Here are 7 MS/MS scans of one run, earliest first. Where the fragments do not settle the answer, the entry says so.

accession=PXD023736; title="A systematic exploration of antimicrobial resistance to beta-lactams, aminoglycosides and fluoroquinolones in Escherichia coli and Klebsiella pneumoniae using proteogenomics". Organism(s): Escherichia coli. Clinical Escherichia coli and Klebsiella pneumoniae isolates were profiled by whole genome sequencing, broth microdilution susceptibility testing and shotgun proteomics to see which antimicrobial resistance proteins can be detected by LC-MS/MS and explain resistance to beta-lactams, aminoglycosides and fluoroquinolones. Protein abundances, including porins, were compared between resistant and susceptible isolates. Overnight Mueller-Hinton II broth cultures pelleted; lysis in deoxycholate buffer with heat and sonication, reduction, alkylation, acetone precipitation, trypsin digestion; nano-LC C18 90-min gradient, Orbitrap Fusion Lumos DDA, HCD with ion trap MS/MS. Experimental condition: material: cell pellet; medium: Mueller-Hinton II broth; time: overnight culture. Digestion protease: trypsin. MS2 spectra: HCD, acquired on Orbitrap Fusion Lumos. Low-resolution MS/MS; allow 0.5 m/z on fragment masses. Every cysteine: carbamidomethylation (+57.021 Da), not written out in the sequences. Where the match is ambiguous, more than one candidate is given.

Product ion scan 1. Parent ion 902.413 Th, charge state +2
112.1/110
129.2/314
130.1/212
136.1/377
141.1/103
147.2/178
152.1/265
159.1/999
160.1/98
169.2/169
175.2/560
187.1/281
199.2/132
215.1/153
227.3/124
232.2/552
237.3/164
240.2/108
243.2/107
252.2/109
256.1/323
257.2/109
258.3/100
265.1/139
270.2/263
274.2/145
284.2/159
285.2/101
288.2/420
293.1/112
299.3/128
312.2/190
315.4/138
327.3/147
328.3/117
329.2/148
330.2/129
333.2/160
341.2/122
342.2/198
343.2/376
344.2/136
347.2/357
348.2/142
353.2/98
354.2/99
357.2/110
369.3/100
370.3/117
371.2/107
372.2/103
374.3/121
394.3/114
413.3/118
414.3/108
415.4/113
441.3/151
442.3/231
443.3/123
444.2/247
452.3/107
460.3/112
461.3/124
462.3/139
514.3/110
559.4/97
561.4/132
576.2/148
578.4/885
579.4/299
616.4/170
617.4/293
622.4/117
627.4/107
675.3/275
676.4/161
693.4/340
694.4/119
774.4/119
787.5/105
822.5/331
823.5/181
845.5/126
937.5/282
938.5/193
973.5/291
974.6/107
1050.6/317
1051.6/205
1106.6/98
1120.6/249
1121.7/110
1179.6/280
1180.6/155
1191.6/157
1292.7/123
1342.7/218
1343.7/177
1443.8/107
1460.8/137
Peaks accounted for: immonium Y = 136.1, a2 = 147.2, immonium W = 159.1, y1 = 175.2, a3 = 333.2, b3-H2O = 343.2, y3 = 374.3, b4-H2O = 444.2, b4 = 462.3, y5-NH3 = 561.4, y5 = 578.4, y5 isotope = 579.4, y6 = 693.4, y6 isotope = 694.4, y7 = 822.5, y7 isotope = 823.5, y8 = 937.5, y8 isotope = 938.5, y9 = 1050.6, y9 isotope = 1051.6, y10 = 1179.6, y10 isotope = 1180.6, y11 = 1342.7, y11 isotope = 1343.7, y12 = 1443.8
Call: SSWTYELDEN(+0.98)GFAKR (confidence 98%)
Monoisotopic mass: 1802.8111 Da | Bonds covered: 10 of 14 | Protein match: Formate dehydrogenase-O major subunit (fdoG, P32176) | Residues: 336-350

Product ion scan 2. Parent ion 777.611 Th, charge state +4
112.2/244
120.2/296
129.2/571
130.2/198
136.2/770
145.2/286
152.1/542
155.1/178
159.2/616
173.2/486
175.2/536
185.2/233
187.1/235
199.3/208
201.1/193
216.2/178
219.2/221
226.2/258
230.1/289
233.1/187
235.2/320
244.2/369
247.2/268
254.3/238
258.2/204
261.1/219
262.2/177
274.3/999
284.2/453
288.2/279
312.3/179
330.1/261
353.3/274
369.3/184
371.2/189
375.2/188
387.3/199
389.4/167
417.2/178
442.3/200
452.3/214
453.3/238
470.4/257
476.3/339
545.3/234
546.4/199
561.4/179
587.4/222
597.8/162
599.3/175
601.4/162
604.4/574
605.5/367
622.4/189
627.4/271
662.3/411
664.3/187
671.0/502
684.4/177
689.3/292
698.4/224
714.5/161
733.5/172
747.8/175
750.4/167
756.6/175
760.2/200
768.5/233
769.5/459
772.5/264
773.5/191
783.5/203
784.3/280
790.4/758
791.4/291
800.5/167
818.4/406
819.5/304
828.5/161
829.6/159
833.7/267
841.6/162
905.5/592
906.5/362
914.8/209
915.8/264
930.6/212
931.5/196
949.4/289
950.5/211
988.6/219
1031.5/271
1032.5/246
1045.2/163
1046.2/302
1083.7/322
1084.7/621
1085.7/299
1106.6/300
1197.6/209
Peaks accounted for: immonium F = 120.2, immonium Y = 136.2, a2 = 145.2, b2 = 173.2, y1 = 175.2, a3 = 244.2, b3-H2O = 254.3, b5++ = 258.2, y2 = 274.3, b4-H2O = 369.3, y3-H2O = 371.2, b4 = 387.3, y3 = 389.4, y8++ = 453.3, y4 = 476.3, y5 = 604.4, y6 = 733.5, b7 = 772.5, y7 = 790.4, y7 isotope = 791.4, b15++ = 833.7, y8 = 905.5, y8 isotope = 906.5, b17++ = 988.6, b10 = 1083.7
Call: ATVDKPCPVN(+0.98)MTNHVYFNLDGEQSDVR (confidence 65%); alternatively ATVDKPCPVNMTN(+0.98)HVYFNLDGEQSDVR (confidence 20%); alternatively ATVDKPCPVNMTNHVYFN(+0.98)LDGEQSDVR (confidence 5%)
Protein match: Aldose 1-epimerase (galM, P0A9C3) | Residues: 162-188

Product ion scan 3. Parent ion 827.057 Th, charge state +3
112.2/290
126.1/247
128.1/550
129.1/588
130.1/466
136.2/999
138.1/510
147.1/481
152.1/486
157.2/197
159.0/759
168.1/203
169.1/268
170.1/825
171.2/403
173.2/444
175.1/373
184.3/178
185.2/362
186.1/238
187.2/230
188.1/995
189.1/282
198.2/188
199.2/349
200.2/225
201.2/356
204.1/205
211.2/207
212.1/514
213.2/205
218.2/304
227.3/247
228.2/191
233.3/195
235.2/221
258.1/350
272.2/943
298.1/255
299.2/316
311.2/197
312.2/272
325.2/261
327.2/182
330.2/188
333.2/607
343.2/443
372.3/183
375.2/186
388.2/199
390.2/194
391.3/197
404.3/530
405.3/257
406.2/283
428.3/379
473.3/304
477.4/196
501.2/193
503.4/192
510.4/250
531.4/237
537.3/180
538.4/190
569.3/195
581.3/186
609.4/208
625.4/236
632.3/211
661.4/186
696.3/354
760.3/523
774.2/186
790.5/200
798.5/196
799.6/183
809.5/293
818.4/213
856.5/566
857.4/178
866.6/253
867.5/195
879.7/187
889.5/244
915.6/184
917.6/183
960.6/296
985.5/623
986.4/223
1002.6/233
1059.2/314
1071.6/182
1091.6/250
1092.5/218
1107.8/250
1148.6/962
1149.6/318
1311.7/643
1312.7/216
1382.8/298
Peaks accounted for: y1-H2O = 129.1, y1 = 147.1, immonium W = 159.0, a2 = 173.2, b2 = 201.2, b3 = 298.1, y2 = 333.2, y3 = 404.3, y4 = 503.4, y6 = 661.4, y19+++ = 760.3, y7 = 790.5, y14++ = 866.6, y8 = 889.5, y16++ = 960.6
Call: VTPNM(+15.99)STWRPCDQVESAVAWK as its M+1 isotope (confidence 80%)

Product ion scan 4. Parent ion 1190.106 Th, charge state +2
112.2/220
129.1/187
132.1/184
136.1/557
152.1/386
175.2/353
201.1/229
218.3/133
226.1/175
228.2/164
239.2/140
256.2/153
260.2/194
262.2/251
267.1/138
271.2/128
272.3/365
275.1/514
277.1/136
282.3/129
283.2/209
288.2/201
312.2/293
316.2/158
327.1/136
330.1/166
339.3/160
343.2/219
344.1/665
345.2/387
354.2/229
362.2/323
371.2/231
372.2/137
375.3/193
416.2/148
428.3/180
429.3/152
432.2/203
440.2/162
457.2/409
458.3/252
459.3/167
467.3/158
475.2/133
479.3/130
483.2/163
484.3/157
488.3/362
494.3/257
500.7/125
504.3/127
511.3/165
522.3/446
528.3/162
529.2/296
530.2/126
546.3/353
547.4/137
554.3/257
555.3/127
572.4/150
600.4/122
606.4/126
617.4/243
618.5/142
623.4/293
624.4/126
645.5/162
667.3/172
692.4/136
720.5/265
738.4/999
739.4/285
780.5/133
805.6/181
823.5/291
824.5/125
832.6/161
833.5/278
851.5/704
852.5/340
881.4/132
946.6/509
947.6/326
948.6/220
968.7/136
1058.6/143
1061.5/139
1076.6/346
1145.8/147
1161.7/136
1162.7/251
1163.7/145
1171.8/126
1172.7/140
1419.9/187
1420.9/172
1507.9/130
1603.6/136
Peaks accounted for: y1 = 175.2, y2 = 262.2, b2 = 275.1, b3-H2O = 344.1, b3 = 362.2, y3 = 375.3, b4-H2O = 457.2, b4 = 475.2, y4 = 488.3, b5-H2O = 528.3, b5-NH3 = 529.2, b5-NH3 isotope = 530.2, b5 = 546.3, b5 isotope = 547.4, y5-NH3 = 600.4, y5 or a6 = 617.4, b6 = 645.5, y7 = 832.6, y8 = 946.6, y8 isotope = 947.6, y9 = 1061.5, y10 = 1162.7, y10 isotope = 1163.7, y13 = 1419.9, y13 isotope = 1420.9
Call: NCSLAVLNSGSLTDNSKELLSR as its M+1 isotope (confidence 99%)
Monoisotopic mass: 2377.1907 Da | Bonds covered: 14 of 21 | Protein match: Pyrimidine/purine nucleotide 5'-monophosphate nucleosidase (ppnN, P0ADS0) | Residues: 36-57

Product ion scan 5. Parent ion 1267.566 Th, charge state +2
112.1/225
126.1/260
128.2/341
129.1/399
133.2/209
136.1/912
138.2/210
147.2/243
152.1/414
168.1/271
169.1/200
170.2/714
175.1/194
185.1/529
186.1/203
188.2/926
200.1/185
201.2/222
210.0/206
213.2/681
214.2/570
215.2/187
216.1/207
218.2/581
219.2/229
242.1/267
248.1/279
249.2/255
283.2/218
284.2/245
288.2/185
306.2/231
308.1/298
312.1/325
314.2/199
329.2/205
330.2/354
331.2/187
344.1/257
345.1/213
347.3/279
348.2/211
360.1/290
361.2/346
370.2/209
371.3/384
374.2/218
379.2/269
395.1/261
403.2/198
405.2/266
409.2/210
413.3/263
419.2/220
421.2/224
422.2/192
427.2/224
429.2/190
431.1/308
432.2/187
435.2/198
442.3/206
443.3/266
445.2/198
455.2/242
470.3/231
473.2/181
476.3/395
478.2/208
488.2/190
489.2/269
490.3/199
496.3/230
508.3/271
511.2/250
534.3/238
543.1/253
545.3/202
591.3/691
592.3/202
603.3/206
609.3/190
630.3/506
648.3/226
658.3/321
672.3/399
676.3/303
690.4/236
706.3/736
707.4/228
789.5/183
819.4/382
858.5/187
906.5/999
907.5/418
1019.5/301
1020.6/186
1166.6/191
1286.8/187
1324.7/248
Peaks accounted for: y1-H2O = 129.1, y1 = 147.2, a2 = 185.1, y2-H2O = 200.1, y2-NH3 = 201.2, b2 = 213.2, y2 = 218.2, y3-H2O = 329.2, y3-NH3 = 330.2, b3 = 344.1, y3 = 347.3, a4 = 403.2, b4-H2O = 413.3, b4 = 431.1, y4 = 476.3, y5 or b5 = 591.3, y6 = 706.3, y6 isotope = 707.4, y7 = 819.4, y8 = 906.5, y8 isotope = 907.5, y9 = 1019.5, y9 isotope = 1020.6, y10 = 1166.6, y12 = 1324.7
Call: LVMSCM(+15.99)TPASDGTFISIDDEEAK as its M+1 isotope (confidence 90%); alternatively LVM(+15.99)SCMTPASDGTFISIDDEEAK as its M+1 isotope (confidence 10%)
Monoisotopic mass: 2532.1070 Da | Bonds covered: 13 of 22 | Protein match: NADH-quinone oxidoreductase subunit G (nuoG, Q8XCX2) | Residues: 63-85

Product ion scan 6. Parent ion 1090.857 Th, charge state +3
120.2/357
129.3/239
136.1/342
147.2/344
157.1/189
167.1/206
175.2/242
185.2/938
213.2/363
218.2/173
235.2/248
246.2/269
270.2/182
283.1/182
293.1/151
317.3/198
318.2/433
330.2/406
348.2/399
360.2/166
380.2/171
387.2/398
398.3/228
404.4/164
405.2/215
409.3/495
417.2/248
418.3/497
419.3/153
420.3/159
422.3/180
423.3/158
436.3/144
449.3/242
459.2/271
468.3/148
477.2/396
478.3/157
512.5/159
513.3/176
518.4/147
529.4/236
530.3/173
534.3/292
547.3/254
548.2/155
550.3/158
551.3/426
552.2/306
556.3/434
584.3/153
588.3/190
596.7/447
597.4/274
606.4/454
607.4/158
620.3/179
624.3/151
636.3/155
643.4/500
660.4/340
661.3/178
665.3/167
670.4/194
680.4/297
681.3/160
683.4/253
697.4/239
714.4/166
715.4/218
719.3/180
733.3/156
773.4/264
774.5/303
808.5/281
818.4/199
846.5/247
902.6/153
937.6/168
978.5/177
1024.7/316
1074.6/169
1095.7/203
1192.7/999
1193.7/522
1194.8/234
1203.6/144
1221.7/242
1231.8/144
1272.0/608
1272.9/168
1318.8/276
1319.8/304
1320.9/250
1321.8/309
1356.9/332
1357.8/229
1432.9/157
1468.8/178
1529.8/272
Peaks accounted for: immonium F = 120.2, y1-H2O = 157.1, y3++ = 167.1, y1 = 175.2, a2 = 185.2, b2 = 213.2, y2 = 246.2, b3 = 270.2, y4 = 404.4, y5-NH3 = 534.3, y5 = 551.3, y12++ = 670.4, y6 = 680.4, y6 isotope = 681.3, y7 = 808.5, y8 = 937.6, y9 = 1024.7, y10 = 1095.7, y11 = 1192.7, y11 isotope = 1193.7, b22++ = 1231.8, y22++ = 1272.0, y24++ = 1356.9, y13 = 1468.8
Call: VLGCQAVTCVAREELDEFPASEKEFASAR as its M+1 isotope (confidence 50%); alternatively VLGCQAVTCVAR(+0.98)EELDEFPASEKEFASAR (confidence 25%)

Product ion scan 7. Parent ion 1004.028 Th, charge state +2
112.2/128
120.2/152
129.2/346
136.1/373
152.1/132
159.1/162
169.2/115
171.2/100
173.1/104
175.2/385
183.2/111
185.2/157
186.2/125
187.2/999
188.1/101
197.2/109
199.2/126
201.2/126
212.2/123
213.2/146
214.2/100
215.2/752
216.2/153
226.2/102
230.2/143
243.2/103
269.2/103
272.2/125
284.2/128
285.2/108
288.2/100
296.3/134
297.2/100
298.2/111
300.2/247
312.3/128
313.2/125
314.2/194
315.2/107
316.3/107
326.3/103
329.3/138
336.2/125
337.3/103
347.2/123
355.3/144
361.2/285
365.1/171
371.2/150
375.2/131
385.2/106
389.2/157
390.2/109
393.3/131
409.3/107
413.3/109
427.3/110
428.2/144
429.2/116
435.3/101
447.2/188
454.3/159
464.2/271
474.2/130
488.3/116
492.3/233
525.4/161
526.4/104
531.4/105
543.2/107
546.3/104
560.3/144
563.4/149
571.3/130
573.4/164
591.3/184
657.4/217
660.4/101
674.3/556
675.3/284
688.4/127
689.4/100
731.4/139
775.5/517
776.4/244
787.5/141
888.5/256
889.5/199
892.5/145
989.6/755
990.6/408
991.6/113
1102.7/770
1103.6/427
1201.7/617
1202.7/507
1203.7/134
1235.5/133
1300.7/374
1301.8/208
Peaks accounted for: immonium Y = 136.1, y1 = 175.2, a2 = 187.2, b2-H2O = 197.2, b2 = 215.2, b3-H2O = 296.3, b3 = 314.2, y3 = 361.2, b4 = 371.2, b6-H2O = 525.4, b6 = 543.2, y5-NH3 = 560.3, y6 = 674.3, y6 isotope = 675.3, b7-H2O = 688.4, y7 = 775.5, y7 isotope = 776.4, b8-H2O = 787.5, y8 = 888.5, y9 = 989.6, y9 isotope = 990.6, y10 = 1102.7, y10 isotope = 1103.6, y11 = 1201.7, y11 isotope = 1202.7, y12 = 1300.7, y12 isotope = 1301.8
Call: TLVGN(+0.98)GYVVITITPSEGER as its M+1 isotope (confidence 90%)
Monoisotopic mass: 2005.0368 Da | Bonds covered: 13 of 18 | Protein match: 33 kDa chaperonin (hslO, P0A6Y7) | Residues: 106-124